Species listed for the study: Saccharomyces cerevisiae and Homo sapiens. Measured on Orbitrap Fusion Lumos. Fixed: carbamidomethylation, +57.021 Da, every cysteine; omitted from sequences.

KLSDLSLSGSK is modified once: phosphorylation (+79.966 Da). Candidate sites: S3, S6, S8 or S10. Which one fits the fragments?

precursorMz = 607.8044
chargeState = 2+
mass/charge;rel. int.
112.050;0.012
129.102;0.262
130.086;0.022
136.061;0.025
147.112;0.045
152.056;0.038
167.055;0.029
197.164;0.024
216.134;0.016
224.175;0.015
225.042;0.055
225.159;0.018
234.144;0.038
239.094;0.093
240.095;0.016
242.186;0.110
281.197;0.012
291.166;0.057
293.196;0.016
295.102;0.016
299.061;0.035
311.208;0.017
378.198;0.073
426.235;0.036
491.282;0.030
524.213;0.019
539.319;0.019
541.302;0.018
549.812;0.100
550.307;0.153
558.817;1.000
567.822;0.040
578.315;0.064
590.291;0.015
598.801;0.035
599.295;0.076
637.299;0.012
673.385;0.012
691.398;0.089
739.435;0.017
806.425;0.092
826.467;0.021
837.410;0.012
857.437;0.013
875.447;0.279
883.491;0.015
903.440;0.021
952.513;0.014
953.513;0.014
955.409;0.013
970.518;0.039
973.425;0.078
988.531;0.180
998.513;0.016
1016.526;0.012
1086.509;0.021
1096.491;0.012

It is on S3, making the peptide KLS[+79.9663]DLSLSGSK. Checked against y6+ at 578.315, y7+ at 691.398 and y8+ at 806.425: S3 fits, no fit for S6. On the basis of y4+ at 378.198, y7+ at 691.398 and y8+ at 806.425, the site that fits is S3, not S8. Looking at y4+ at 378.198, y7+ at 691.398 and y8+ at 806.425, the match is with S3, not with S10.

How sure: high
Fragment assignments: 147.112 = y1+, 234.144 = y2+, 291.166 = y3+, 378.198 = y4+, 491.282 = y5+, 578.315 = y6+, 691.398 = y7+, 806.425 = y8+, 973.425 = y9+, 1086.509 = y10+, 242.186 = b2+, 524.213 = b4+, 637.299 = b5+, 837.410 = b7+, 129.102 = y1-H2O+, 130.086 = y1-NH3+, 216.134 = y2-H2O+, 673.385 = y7-H2O+, 875.447 = y9-H3PO4+, 955.409 = y9-H2O+, 988.531 = y10-H3PO4+, 224.175 = b2-H2O+, 225.159 = b2-NH3+, 311.208 = b3-H3PO4+, 426.235 = b4-H3PO4+, 539.319 = b5-H3PO4+, 739.435 = b7-H3PO4+, 826.467 = b8-H3PO4+, 883.491 = b9-H3PO4+, 970.518 = b10-H3PO4+, 558.817 = p-H3PO4++, 598.801 = p-H2O++, 599.295 = p-NH3++